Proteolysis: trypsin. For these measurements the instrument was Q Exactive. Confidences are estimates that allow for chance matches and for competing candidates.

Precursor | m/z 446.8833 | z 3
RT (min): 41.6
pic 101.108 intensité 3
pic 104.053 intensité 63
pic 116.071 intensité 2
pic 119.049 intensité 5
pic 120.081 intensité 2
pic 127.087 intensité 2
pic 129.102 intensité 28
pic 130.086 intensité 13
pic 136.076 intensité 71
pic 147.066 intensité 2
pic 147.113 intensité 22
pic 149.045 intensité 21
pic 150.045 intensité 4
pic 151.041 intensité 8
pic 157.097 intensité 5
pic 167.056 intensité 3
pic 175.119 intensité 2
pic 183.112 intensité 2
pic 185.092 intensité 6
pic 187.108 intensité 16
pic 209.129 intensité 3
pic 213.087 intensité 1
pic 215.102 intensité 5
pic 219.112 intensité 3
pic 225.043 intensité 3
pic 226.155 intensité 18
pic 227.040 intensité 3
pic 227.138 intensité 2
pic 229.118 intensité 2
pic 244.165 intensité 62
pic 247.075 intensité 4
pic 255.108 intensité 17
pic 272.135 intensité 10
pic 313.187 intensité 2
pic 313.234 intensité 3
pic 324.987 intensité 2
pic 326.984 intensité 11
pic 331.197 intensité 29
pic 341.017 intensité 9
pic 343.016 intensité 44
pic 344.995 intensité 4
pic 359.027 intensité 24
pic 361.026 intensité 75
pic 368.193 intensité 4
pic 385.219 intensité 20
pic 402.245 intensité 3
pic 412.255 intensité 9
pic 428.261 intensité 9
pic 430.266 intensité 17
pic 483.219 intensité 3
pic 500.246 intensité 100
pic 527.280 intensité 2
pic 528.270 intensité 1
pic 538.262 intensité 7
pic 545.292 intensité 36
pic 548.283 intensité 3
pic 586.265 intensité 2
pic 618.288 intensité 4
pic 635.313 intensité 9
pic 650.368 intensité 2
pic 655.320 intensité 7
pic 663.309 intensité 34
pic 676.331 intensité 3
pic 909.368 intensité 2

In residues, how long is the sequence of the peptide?
The peptide is 11 residues long.

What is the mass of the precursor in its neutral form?
1337.628 Da, found by subtracting 1.00728 from the m/z and multiplying the difference by 3.

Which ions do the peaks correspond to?
y1 at 147.113, y2 at 244.165, y3 at 331.197, y4 at 430.266, y5 at 545.292, y6 at 676.331, b2 at 272.135, b3 at 385.219, b4 at 500.246, b5 at 663.309, b7 at 909.368, y1-18 at 129.102, y1-17 at 130.086, y2-18 at 226.155, y2-17 at 227.138, y3-18 at 313.187, y3-18(2+) at 157.097, y4-18 at 412.255, y5-18 at 527.280, y5-17 at 528.270, b2-17 at 255.108, b3-17 at 368.193, b4-17 at 483.219, a5 at 635.313, int SP at 185.092, int VS at 187.108, int DV at 215.102, int LD at 229.118, int MD at 247.075, int RLDY at 548.283, immonium K at 101.108, immonium M at 104.053, immonium Y at 136.076

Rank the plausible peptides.
DRLDYMDVSPK [0.99]

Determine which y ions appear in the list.
y1, y2, y3, y4, y5 and y6.

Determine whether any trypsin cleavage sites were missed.
Uncut after R2; total 1.

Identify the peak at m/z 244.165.
The peak at m/z 244.165 comes from y2, that is, the last 2 residues (PK), charge 1+.

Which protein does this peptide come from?
DNA-directed RNA polymerase subunit beta (rpoB, A0A0B6AKT8), residues 606 to 616.